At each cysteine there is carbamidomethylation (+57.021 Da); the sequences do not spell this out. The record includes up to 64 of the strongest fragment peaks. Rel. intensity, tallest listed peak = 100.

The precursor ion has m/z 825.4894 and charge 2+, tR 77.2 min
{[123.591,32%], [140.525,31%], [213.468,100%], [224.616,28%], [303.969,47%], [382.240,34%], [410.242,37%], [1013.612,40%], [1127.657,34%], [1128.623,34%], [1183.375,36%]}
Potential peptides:
1. APAGILNGK[Acetyl]LVSAQIR, about even, 60%
Fragment matches: y9 1013.612; y10 1127.657; b5 410.242

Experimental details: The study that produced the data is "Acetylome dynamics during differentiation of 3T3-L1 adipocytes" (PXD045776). In terms of species, the sample is from Mus musculus. Experimental condition: strain: 3T3-L1; material: differentiating adipocyte cells; extract: acetyl-lysine peptide immunoaffinity enrichment. The proteins underwent trypsin digestion. Measured on Q Exactive HF.